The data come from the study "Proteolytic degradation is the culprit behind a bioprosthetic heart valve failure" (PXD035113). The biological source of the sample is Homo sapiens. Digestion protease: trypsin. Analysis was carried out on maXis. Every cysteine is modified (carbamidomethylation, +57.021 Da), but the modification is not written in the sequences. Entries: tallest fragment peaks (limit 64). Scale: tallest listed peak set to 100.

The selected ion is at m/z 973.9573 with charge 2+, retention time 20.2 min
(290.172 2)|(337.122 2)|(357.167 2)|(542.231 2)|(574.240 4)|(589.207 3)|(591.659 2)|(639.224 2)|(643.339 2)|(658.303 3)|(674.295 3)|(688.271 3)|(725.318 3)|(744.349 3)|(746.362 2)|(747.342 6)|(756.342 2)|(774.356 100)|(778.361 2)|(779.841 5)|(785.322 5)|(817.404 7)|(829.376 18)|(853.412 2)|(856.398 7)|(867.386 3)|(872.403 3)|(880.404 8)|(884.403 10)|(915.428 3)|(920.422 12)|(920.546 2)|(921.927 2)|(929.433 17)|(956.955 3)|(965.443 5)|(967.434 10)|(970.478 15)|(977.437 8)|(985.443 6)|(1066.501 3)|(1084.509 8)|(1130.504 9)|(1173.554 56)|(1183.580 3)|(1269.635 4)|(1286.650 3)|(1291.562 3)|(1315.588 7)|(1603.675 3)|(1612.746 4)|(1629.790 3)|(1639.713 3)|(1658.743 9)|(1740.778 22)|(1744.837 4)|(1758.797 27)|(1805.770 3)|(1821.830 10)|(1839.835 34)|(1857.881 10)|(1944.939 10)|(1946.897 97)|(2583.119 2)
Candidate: RQECSIPVCGQDQVTVA
Assignment confidence: firm, 99%
Alternative assignments: nothing close
Mods: only the fixed ones; Formula: C78H131N25O29S2; Intensity explained: 71%; Backbone bonds with an ion: 10 of 16; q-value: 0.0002; Protein: Prothrombin (F2, P00734); Specificity: one end was not made by the enzyme
Identified fragments:
290.172  y3
817.404  y8
977.437  y9
1173.554  y11
1286.650  y12
574.240  b4
774.356  b6
970.478  b8
1130.504  b9
1315.588  b11
658.303  b11++
779.841  b13++
829.376  b14++
1758.797  b15
929.433  b16++
756.342  b6-H2O
1740.778  b15-H2O
1839.835  b16-H2O
920.422  b16-H2O++
746.362  a6
965.443  p-NH3++
1946.897  p